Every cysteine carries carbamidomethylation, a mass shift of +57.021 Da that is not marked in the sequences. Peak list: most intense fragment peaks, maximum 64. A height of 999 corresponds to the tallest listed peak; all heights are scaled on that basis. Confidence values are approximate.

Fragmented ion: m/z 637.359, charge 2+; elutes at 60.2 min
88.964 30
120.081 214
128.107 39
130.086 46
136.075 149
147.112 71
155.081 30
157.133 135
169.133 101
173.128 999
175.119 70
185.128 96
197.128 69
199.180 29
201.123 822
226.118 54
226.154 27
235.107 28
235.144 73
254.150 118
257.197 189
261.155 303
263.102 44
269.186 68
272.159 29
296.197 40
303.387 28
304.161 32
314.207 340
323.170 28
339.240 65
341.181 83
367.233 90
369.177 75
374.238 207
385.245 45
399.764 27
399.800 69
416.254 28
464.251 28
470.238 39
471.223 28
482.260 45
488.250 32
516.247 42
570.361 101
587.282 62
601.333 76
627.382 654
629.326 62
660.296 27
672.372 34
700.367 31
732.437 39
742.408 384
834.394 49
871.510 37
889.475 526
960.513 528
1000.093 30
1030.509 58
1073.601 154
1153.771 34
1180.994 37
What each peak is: 147.11 [y1 +K], 261.16 [y2 +N], 374.24 [y3 +I], 570.36 [y5 +PV], 627.38 [y6 +G], 742.41 [y7 +D], 889.48 [y8 +F], 960.51 [y9 +A], 1073.60 [y10 +L], 201.12 [b2 +SL], 314.21 [b3 +L], 385.25 [b4 +A], 130.09 [y1-NH3], 296.20 [b3-H2O], 367.23 [b4-H2O], 629.33 [b6-H2O], 173.13 [a2], 155.08 [internal GP], 157.13 [internal LA-CO], 169.13 [internal PV-CO], 185.13 [internal LA], 197.13 [internal PV], 235.11 [internal FD-CO], 254.15 [internal GPV], 263.10 [internal FD], 369.18 [internal DGPV], 120.08 [imm. F]
Candidate sequences:
1. SLLAFDGPVINK (prob. 0.99)
Modifications: none | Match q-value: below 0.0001 | Species: Schistosoma mansoni | Neutral mass: 1272.703 Da

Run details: The sample was sourced from Schistosoma mansoni. Recorded for this sample: material: esophageal fragment of adult worm; time: adult, 45 days after mouse infection. The enzyme used for digestion was trypsin. Instrument | Q Exactive HF.